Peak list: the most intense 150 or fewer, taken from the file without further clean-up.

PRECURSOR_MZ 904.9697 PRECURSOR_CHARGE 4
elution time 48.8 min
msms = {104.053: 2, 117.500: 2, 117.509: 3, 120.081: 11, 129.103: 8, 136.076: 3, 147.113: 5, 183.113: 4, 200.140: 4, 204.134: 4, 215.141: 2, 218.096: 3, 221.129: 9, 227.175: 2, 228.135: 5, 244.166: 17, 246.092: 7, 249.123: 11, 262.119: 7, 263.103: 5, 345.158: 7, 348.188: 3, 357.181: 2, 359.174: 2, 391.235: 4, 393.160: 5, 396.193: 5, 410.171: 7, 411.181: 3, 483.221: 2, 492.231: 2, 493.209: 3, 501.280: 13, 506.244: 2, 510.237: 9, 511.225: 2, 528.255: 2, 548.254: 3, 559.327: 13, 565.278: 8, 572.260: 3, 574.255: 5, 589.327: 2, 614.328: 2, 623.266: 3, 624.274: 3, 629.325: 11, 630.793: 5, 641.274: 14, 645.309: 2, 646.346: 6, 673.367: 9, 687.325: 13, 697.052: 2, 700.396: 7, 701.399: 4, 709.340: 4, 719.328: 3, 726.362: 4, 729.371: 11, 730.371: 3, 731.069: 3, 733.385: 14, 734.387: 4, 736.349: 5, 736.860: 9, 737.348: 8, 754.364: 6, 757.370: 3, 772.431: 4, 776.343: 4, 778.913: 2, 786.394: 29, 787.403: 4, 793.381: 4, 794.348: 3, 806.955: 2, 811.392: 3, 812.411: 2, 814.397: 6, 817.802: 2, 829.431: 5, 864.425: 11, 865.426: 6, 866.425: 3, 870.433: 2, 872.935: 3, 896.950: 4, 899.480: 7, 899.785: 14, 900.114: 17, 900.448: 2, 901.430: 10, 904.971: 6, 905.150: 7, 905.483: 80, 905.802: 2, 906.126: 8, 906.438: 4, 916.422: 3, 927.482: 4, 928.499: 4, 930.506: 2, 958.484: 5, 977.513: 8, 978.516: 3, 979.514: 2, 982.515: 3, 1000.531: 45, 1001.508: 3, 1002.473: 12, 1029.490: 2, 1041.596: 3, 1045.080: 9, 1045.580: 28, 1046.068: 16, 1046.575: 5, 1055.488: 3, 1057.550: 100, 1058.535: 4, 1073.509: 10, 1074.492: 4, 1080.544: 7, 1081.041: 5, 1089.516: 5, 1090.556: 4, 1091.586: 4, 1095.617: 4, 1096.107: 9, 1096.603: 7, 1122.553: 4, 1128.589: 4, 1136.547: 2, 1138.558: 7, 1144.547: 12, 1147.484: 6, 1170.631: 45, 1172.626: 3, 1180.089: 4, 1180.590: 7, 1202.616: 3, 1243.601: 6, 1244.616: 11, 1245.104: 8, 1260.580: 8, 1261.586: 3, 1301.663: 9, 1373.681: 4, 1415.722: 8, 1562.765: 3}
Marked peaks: 147.113 is y1, 204.134 is y2, 348.188 is y4, 589.327 is y6, 646.346 is y7, 733.385 is y8, 864.425 is y9, 977.513 is y10, 928.499 is b8, 1041.596 is b9, 1172.626 is b10, 736.860 is b14++, 1122.553 is b22++, 129.103 is y1-H2O, 629.325 is y7-NH3, 904.971 is precursor++++, 104.053 is imm(M), 734.387 is y8 iso1, 865.426 is y9 iso1, 866.425 is y9 iso2, 978.516 is y10 iso1, 979.514 is y10 iso2
Proposed peptides: {"LVKDELTELMGGDAEGINLSGTPSVILMSGLQGSGK": 0.90}
Modifications: none; Formula: C154H262N40O55S2; Theoretical neutral mass: 3615.8376 Da; Error: +3.4 ppm; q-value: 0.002; From protein: Signal recognition particle protein (ffh, F0RF31); Measured neutral mass: 3615.850 Da; Residues whose order the peaks leave open: L1-E8, G11-A14, E15-T22, P23-I26, L31-Q32, G33-S34
Probable co-eluting peptide: TFFNMLGPMVNPAFPK, 2+, precursor 905.95. Ions: 244.166 is y2, 249.123 is b2, 391.235 is y3, 396.193 is b3, 510.237 is b4, 559.327 is y5, 641.274 is b5, 673.367 is y6, 754.364 is b6, 772.431 is y7, 1000.531 is y9, 1057.550 is y10, 1170.631 is y11, 1415.722 is y13

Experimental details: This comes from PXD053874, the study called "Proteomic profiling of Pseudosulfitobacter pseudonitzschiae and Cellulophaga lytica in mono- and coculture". Species listed for the study: Cellulophaga lytica and Pseudosulfitobacter pseudonitzschiae. Peptides were produced with trypsin as the protease. Instrument: Orbitrap Exploris 480; fragmentation: HCD.